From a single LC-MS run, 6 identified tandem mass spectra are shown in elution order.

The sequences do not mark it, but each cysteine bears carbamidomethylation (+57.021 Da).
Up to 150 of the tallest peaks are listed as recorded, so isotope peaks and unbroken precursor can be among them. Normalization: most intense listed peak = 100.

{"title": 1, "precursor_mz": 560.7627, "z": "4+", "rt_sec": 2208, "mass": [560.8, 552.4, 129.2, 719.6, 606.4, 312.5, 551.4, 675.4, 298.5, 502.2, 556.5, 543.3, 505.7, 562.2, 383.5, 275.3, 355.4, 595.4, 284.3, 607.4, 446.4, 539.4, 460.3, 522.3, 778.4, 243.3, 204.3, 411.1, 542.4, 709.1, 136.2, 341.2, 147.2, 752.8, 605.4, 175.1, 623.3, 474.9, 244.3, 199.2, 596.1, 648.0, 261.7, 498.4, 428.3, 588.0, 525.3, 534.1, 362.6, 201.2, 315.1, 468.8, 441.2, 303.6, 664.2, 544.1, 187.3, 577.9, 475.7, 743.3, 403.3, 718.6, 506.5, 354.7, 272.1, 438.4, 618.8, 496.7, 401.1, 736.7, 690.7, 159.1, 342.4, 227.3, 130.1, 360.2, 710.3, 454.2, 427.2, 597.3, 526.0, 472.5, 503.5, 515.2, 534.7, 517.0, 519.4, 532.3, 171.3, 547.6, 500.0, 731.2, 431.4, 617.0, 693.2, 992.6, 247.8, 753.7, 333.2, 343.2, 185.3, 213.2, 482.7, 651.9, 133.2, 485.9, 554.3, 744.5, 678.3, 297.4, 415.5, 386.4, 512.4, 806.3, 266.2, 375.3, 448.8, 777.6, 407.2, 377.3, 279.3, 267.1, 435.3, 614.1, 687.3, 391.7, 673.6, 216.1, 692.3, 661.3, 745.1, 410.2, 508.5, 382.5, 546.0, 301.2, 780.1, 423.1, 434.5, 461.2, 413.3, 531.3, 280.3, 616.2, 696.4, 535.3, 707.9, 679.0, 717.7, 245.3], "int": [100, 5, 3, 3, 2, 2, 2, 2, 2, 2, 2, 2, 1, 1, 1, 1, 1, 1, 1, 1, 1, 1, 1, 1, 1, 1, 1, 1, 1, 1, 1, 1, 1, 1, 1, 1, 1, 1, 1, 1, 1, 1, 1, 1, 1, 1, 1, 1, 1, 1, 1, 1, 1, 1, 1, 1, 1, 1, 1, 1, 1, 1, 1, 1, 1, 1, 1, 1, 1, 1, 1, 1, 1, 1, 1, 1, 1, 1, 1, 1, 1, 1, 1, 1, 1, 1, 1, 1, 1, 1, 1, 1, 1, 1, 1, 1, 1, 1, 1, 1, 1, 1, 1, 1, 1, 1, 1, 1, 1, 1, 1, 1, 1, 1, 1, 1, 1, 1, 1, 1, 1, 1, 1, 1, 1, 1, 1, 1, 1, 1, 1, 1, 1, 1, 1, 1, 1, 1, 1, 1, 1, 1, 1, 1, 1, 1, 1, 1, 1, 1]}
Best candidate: RHEVTICNYEASANPADHR
Confidence: probable
Could also be: nothing close
Precursor mass error: +1.3 ppm | Bonds covered: 9 of 18 | Measured neutral mass: 2239.022 Da
Interpreted peaks:
175.1	y(1)
427.2	y(3)
498.4	y(4)
595.4	y(5)
298.5	y(5)²⁺
616.2	y(11)²⁺
522.3	b(4)
623.3	b(5)
651.9	b(10)²⁺
731.2	b(12)²⁺
410.2	y(3)-NH3
692.3	y(6)-NH3
606.4	b(5)-NH3
129.2	a(1)
556.5	prec-H2O⁴⁺
136.2	Imm-Y
607.4	b(5)-NH3 iso1

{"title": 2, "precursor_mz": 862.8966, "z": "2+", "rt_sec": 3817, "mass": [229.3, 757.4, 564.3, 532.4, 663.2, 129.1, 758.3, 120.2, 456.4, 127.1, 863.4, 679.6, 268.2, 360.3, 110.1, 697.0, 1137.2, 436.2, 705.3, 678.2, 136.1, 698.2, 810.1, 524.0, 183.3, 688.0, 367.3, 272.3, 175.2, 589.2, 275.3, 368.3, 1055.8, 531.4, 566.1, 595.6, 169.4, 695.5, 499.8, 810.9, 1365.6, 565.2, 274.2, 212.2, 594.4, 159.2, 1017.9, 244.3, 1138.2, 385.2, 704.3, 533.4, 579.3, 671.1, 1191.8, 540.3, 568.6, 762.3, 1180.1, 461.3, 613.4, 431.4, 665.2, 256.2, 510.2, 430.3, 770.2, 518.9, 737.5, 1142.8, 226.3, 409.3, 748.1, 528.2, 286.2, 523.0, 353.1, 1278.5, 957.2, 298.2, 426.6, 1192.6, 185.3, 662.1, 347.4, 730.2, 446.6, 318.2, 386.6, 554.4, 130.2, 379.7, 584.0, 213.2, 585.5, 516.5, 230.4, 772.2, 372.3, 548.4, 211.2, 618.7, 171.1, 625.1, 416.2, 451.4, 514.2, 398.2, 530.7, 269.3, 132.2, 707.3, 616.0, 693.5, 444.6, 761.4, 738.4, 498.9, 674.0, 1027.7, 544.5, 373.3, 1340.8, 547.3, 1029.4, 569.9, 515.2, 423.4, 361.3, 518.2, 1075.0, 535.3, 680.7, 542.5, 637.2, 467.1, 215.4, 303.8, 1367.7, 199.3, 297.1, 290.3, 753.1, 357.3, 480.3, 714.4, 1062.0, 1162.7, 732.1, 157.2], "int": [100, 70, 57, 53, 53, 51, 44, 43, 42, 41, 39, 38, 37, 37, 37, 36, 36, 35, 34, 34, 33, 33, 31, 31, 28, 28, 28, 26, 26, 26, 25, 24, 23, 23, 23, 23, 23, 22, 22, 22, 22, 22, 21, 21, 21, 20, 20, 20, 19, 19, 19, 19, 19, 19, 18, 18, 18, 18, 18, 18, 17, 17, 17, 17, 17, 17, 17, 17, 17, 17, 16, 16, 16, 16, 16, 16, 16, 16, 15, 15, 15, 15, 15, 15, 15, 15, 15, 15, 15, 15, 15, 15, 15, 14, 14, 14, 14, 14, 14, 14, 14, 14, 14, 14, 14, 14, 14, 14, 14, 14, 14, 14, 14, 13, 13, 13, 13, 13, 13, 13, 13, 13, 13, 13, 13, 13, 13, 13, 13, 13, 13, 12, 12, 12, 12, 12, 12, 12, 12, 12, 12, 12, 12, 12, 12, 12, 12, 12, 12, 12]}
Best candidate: GK[Carbamyl]MSSYAFFVQTCR
Confidence: probable
Could also be: nothing close
Precursor mass error: -1.4 ppm | Bonds covered: 7 of 13 | Measured neutral mass: 1723.779 Da
Interpreted peaks:
175.2	y(1)
436.2	y(3)
564.3	y(4)
663.2	y(5)
1278.5	y(10)
1365.6	y(11)
229.3	b(2)
360.3	b(3)
157.2	y(1)-H2O
211.2	b(2)-H2O
212.2	b(2)-NH3
430.3	b(4)-NH3
120.2	Imm-F
136.1	Imm-Y
361.3	b(3) iso1
565.2	y(4) iso1

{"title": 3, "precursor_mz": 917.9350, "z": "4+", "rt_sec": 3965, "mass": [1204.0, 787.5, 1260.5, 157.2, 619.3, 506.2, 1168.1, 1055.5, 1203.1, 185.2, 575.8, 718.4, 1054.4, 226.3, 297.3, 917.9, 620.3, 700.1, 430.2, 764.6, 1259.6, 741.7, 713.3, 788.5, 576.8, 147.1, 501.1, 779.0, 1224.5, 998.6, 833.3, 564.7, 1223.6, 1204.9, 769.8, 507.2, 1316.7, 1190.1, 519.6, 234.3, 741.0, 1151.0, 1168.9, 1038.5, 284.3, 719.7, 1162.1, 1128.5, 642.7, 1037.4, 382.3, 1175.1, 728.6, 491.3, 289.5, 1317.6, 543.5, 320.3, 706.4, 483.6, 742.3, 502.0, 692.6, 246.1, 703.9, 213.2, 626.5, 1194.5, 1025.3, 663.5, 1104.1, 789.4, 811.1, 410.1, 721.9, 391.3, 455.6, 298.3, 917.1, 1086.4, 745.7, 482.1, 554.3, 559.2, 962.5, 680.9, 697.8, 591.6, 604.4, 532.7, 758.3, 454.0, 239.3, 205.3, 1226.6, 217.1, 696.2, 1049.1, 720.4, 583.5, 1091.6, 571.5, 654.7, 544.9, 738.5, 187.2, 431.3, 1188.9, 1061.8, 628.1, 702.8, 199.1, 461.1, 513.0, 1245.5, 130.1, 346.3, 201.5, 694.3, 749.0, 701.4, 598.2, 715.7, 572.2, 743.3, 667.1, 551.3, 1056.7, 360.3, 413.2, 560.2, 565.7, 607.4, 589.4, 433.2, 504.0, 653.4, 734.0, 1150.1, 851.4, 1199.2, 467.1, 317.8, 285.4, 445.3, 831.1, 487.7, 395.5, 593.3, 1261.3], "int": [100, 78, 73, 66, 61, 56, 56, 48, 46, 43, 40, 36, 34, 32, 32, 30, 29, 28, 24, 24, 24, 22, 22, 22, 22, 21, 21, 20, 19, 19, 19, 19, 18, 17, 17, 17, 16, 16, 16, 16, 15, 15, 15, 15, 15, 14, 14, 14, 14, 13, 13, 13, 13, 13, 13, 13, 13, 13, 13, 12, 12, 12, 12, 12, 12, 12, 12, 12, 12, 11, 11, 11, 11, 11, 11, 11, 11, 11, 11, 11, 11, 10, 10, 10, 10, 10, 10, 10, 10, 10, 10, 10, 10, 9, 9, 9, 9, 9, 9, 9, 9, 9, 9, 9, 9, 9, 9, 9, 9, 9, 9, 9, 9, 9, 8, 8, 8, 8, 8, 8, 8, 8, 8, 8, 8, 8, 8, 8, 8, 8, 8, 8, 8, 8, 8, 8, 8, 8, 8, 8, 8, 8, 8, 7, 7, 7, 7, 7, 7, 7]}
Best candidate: AIVDCGFEHPSEVQHECIPQAILGM[Oxidation]DVLCQAK selected as M+1
Confidence: probable
Could also be: nothing close
Bonds covered: 14 of 31 | Measured neutral mass: 3667.711 Da (M+1 peak)
Interpreted peaks:
147.1	y(1)
346.3	y(3)
506.2	y(4)
619.3	y(5)
718.4	y(6)
833.3	y(7)
1037.4	y(9)
575.8	y(10)²⁺
185.2	b(2)
284.3	b(3)
559.2	b(5)
607.4	b(11)²⁺
998.6	b(17)²⁺
1203.1	b(21)²⁺
1259.6	b(22)²⁺
157.2	a(2)
507.2	y(4) iso1
620.3	y(5) iso1

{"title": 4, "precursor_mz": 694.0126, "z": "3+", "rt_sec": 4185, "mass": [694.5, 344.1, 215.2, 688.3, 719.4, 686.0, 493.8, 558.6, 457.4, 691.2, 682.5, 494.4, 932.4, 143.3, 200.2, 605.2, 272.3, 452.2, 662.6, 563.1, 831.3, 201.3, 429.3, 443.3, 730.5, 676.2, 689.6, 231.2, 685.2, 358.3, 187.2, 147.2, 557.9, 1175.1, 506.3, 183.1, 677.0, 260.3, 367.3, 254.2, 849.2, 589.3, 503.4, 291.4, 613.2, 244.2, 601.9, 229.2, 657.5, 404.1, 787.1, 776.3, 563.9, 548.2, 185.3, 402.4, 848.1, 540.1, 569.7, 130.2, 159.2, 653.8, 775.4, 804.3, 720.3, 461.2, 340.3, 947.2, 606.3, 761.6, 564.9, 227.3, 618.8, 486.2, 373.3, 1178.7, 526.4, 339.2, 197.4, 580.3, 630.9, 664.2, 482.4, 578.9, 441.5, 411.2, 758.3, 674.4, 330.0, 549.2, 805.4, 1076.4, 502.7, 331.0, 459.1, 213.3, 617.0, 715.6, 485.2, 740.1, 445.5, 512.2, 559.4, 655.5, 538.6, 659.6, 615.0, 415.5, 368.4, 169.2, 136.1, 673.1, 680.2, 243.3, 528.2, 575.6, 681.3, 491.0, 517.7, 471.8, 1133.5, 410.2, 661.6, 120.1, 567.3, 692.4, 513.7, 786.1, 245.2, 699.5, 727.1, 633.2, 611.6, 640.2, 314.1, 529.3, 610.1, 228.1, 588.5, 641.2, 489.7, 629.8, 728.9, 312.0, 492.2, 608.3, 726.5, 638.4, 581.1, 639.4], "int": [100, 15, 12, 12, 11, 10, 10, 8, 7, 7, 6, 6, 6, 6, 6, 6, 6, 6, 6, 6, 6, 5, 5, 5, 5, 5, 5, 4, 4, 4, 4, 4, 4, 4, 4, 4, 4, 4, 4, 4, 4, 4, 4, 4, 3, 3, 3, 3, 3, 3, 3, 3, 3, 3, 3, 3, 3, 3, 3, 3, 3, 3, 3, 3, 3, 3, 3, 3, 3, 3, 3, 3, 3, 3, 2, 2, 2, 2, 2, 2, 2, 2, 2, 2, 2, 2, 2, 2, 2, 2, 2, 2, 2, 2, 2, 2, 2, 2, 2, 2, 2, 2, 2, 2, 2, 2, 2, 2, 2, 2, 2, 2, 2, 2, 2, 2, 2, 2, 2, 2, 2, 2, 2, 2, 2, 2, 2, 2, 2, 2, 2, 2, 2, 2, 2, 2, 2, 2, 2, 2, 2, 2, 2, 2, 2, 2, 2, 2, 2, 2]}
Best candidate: EK[Carbamyl]GADFLVTEVENGGSLGSK
Confidence: probable
Could also be: nothing close
Precursor mass error: +1.9 ppm | Bonds covered: 11 of 19 | Measured neutral mass: 2079.016 Da
Interpreted peaks:
147.2	y(1)
548.2	y(6)
605.2	y(7)
719.4	y(8)
1076.4	y(11)
589.3	y(12)²⁺
429.3	b(4)
215.2	b(4)²⁺
691.2	b(6)
804.3	b(7)
452.2	b(8)²⁺
1133.5	b(10)
567.3	b(10)²⁺
617.0	b(11)²⁺
688.3	prec-H2O³⁺
120.1	Imm-F
606.3	y(7) iso1
692.4	b(6) iso1
720.3	y(8) iso1

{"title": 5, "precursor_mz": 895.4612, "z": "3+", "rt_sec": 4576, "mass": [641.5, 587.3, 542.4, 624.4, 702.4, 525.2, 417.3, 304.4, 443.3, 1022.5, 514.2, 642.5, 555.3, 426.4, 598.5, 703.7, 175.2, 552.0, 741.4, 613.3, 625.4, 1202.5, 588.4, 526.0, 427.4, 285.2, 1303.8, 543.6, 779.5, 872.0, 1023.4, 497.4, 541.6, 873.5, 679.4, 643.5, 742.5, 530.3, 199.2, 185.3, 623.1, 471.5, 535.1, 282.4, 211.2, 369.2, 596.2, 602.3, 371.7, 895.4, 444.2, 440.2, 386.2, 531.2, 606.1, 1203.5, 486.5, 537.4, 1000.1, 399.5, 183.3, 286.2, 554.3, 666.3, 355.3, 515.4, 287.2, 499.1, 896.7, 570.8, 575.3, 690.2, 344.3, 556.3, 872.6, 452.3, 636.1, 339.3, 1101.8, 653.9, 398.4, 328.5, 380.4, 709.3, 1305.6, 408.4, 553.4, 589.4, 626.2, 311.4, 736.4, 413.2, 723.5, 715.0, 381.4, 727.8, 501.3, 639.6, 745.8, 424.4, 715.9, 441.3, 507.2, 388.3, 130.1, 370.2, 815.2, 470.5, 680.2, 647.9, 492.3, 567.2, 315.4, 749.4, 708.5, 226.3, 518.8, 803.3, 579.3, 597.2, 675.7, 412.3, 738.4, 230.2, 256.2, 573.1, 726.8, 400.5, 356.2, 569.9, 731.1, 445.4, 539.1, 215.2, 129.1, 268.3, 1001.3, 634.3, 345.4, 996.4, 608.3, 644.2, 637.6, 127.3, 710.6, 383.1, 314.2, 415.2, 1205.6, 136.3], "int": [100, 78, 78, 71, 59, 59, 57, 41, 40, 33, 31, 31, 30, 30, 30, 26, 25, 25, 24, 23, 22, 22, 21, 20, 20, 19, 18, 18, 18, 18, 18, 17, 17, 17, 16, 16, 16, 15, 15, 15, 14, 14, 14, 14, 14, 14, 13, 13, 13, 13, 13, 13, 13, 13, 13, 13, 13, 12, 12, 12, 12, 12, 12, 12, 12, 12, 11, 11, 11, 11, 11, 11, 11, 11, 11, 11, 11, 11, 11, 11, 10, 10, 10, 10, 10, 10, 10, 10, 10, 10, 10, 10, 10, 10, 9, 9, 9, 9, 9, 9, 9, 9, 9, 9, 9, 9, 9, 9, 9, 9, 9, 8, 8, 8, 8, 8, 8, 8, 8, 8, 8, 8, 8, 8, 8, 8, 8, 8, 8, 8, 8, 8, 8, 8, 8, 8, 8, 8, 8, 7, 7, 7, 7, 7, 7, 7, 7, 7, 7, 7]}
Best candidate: VDK[Carbamyl]GVVPLAGTDGETTTQGLDGLLER
Confidence: probable
Could also be: nothing close
Precursor mass error: -1.7 ppm | Bonds covered: 16 of 25 | Measured neutral mass: 2683.362 Da
Interpreted peaks:
175.2	y(1)
304.4	y(2)
417.3	y(3)
587.3	y(5)
702.4	y(6)
872.6	y(8)
1101.8	y(10)
1303.8	y(12)
1022.5	y(20)²⁺
215.2	b(2)
386.2	b(3)
443.3	b(4)
542.4	b(5)
641.5	b(6)
738.4	b(7)
426.4	b(8)²⁺
598.5	b(12)²⁺
369.2	b(3)-NH3
444.2	b(4) iso1
588.4	y(5) iso1
642.5	b(6) iso1

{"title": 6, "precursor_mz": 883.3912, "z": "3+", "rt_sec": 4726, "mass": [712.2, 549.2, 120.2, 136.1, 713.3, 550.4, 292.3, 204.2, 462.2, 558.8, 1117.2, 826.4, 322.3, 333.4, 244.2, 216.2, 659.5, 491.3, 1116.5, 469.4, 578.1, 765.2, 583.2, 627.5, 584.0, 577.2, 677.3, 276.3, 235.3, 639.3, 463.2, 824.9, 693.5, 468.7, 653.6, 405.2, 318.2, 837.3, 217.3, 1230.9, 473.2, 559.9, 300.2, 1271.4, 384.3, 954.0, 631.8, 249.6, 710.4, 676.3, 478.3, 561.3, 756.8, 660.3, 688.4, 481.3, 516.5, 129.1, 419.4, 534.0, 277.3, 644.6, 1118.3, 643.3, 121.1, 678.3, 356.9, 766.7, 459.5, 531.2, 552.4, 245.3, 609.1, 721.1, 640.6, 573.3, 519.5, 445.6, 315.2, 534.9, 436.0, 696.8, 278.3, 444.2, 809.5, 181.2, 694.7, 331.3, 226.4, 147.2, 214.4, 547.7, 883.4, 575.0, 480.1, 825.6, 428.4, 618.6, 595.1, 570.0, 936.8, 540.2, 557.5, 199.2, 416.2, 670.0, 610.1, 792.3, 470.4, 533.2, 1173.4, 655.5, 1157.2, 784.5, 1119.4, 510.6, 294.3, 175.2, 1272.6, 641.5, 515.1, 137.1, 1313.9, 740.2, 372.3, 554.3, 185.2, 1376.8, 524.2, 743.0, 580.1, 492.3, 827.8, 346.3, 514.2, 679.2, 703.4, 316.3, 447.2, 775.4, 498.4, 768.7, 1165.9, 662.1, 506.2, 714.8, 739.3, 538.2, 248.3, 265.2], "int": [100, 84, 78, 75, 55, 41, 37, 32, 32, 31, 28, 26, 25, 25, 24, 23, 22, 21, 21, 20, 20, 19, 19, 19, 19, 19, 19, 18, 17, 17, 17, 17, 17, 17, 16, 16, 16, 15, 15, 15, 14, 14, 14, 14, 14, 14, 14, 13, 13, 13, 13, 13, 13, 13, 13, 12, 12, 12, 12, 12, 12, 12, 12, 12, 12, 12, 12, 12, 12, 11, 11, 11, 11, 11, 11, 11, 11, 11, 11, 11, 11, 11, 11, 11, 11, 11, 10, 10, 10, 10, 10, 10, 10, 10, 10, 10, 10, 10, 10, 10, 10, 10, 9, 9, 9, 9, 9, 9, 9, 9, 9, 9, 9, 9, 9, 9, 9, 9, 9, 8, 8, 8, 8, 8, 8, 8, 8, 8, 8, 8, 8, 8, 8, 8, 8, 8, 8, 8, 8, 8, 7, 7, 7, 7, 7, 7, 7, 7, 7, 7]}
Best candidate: NESCSVNYTTDFIYQLYSEEGK selected as M+1
Confidence: probable
Could also be: nothing close
Bonds covered: 12 of 21 | Measured neutral mass: 2647.152 Da (M+1 peak)
Interpreted peaks:
147.2	y(1)
204.2	y(2)
462.2	y(4)
549.2	y(5)
712.2	y(6)
1116.5	y(9)
558.8	y(9)²⁺
1376.8	y(11)
244.2	b(2)
331.3	b(3)
491.3	b(4)
578.1	b(5)
677.3	b(6)
1271.4	b(11)
120.2	Imm-F
136.1	Imm-Y
492.3	b(4) iso1
550.4	y(5) iso1
713.3	y(6) iso1

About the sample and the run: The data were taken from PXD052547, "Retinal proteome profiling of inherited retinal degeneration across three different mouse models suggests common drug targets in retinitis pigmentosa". The sample was obtained from Mus musculus. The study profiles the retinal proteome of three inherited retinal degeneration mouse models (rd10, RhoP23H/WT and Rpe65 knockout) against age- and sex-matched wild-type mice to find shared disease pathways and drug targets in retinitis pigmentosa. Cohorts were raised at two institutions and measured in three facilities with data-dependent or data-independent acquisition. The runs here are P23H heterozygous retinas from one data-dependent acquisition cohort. Recorded for this sample: material: retina; genotype: RhoP23H/WT heterozygous; health: retinitis pigmentosa model (autosomal dominant). The proteins underwent trypsin digestion. Spectra from Orbitrap Fusion Lumos, fragmentation method HCD. The fragment scans are low resolution (about ±0.5 m/z).